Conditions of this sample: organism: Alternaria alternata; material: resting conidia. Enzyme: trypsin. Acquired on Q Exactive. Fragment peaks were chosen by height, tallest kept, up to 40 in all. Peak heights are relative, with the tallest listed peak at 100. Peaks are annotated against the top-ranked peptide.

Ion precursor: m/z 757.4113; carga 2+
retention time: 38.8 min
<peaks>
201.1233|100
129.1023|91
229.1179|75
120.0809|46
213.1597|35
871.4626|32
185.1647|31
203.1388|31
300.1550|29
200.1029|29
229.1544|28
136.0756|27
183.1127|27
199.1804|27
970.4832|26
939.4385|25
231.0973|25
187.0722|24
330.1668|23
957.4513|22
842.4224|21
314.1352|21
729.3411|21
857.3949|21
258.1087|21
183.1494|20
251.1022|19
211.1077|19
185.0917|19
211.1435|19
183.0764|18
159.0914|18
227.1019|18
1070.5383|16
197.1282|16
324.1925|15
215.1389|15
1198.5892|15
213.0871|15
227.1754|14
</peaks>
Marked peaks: 203.1388 is y2 | 229.1179 is b2 | 842.4224 is b8 | 957.4513 is b9 | 1070.5383 is b10 | 1198.5892 is b11 | 211.1077 is b2-18 | 324.1925 is b3-18 | 939.4385 is b9-18 | 201.1233 is a2 | 300.1550 is internal-LGE
Top candidate: EVLGEEGKDIQIIA (confidence 80%); something else (confidence 20%)